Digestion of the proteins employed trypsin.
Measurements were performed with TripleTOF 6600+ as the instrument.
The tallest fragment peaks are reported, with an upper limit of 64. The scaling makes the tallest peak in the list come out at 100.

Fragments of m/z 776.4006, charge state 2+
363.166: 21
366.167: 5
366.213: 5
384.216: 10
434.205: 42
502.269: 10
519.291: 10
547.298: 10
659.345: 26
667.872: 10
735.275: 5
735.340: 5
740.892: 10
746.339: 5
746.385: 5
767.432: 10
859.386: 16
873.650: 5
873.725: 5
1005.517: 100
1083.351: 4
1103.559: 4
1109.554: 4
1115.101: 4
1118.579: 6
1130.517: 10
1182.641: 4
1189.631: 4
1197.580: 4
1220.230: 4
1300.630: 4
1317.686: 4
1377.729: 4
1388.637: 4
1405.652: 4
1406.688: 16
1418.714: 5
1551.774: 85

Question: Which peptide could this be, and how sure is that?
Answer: AYQAIPYHADFKK
Confidence: 99%
Also possible: nothing close

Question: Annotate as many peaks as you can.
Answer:
  1005.517 y8
  434.205 b4
  659.345 y11++
  363.166 b3
  519.291 y4-H2O
  547.298 b5
  740.892 y12++
  1130.517 b10
  1118.579 y9
  1189.631 y10
  1317.686 y11
  1388.637 b12-NH3

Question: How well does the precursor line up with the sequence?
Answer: Error in ppm: -1.0 (calculated m/z 776.4014).